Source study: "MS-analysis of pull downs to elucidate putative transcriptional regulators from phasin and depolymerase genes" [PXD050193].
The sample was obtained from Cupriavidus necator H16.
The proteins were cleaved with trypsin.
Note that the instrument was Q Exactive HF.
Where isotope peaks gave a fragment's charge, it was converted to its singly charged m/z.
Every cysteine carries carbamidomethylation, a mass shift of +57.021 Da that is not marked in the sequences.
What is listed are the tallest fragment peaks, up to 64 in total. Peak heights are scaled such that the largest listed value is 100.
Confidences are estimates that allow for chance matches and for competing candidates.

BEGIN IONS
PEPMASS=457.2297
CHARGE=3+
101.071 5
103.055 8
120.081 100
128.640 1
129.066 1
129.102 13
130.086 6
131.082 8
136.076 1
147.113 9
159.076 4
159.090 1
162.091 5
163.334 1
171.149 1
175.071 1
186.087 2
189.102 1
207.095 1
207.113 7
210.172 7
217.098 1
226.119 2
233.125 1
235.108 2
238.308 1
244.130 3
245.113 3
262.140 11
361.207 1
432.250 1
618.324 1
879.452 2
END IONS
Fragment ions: y1 = 147.113, y2 = 262.140, y3 = 361.207, y4 = 432.250, y8 = 879.452, b2 = 235.108, y1-H2O = 129.102, y1-NH3 = 130.086, y2-H2O = 244.130, y2-NH3 = 245.113, b2-H2O = 217.098, a2 = 207.113, int AG = 129.066, int SA-CO = 131.082, int SA = 159.076, int GQ = 186.087, imm(Q) = 101.071, imm(F) = 120.081
Best hit: FSAGQGFKDAVN[Deamidated]K
Reliability: high
PTMs: deamidation on N12
Chemical formula: C61H92N16O20
Mass error: -0.1 ppm
Intensity explained: 84%
Bond coverage: 6 of 12
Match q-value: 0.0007
Source protein: DNA-binding protein HU family (hupB3, Q0K1U9)
Protein positions: 79-91
Species: Cupriavidus necator
Precursor neutral mass: 1368.667 Da
Stretches of unproven order: F1-S2, A3-Q5, G6-D9